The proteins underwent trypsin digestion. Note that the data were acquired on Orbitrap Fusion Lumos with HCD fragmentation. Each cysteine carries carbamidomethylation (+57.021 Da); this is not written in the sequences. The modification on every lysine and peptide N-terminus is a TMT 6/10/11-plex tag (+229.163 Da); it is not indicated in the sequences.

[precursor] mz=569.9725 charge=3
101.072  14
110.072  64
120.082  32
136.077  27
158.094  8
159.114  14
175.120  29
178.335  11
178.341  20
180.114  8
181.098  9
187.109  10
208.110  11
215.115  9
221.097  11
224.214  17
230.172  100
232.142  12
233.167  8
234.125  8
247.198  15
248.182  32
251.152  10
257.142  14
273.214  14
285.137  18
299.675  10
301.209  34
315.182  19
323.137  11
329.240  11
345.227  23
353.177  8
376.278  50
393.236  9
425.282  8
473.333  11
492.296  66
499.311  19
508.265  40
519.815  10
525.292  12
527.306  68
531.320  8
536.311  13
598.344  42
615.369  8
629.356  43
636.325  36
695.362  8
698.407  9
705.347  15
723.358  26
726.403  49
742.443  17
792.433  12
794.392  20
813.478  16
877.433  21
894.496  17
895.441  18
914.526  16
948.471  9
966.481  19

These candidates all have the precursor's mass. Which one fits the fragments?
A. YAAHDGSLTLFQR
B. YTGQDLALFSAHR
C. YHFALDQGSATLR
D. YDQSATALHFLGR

Best fit: D

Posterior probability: 99%
Marked peaks:
101.072 → immonium Q
110.072 → immonium H
120.082 → immonium F
136.077 → immonium Y
158.094 → y1-NH3+
175.120 → y1+
215.115 → y2-NH3+
230.172 → tag ion
232.142 → y2+
251.152 → internal-LH
257.142 → internal-HF-CO
285.137 → internal-HF
315.182 → y5++
345.227 → y3+
393.236 → b1+
492.296 → y4+
508.265 → b2+
629.356 → y5+
636.325 → b3+
695.362 → a4+
705.347 → b4-H2O+
723.358 → b4+
742.443 → y6+
794.392 → b5+
813.478 → y7+
877.433 → b6-H2O+
895.441 → b6+
914.526 → y8+
948.471 → b7-H2O+
966.481 → b7+